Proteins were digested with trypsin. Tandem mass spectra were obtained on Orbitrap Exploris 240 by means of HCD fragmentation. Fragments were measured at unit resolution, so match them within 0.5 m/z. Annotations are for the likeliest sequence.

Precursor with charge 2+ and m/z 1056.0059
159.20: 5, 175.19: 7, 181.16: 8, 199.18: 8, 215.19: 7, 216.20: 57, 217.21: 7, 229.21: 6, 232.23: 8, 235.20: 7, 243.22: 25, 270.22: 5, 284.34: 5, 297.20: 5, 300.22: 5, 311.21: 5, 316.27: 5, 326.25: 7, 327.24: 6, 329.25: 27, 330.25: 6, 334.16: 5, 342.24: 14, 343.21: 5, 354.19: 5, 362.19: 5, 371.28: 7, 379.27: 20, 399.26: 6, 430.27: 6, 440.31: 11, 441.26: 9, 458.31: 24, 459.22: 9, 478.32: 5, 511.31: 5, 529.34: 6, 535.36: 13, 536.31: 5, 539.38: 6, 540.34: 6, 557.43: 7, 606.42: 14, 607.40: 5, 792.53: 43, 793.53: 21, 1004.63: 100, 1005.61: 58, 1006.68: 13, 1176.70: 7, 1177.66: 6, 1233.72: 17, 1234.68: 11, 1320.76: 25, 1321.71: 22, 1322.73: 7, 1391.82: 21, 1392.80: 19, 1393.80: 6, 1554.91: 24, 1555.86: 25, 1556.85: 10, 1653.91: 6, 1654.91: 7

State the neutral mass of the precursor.
A neutral mass of 2109.997 Da follows from (m/z − 1.00728) × 2.

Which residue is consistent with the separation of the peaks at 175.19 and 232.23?
Delta = 57.04; match: glycine (G) (residue mass 57.02).

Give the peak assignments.
y1 +R at 175.19 | y2 +G at 232.23 | y3 +F at 379.27 | y4 +V at 478.32 | y5 +G at 535.36 | y6 +A at 606.42 | y8 +SV at 792.53 | y10 +PD at 1004.63 | y12 +GD at 1176.70 | y13 +G at 1233.72 | y14 +S at 1320.76 | y15 +A at 1391.82 | y16 +Y at 1554.91 | y17 +V at 1653.91 | b2 +SQ at 216.20 | b3 +L at 329.25 | b4 +E at 458.31 | b5 +V at 557.43 | y2-NH3 at 215.19 | y3-NH3 at 362.19 | b2-NH3 at 199.18 | b3-H2O at 311.21 | b4-H2O at 440.31 | b5-H2O at 539.38 | a4 at 430.27 | a5 at 529.34 | b4 isotope at 459.22 | y5 isotope at 536.31 | y6 isotope at 607.40 | y8 isotope at 793.53 | y10 isotope at 1005.61 | y12 isotope at 1177.66 | y13 isotope at 1234.68 | y14 isotope at 1321.71 | y15 isotope at 1392.80 | y16 isotope at 1555.86 | y17 isotope at 1654.91

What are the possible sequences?
  SQLEVYASGGDPDSVAGVFGR [almost certain, 99%]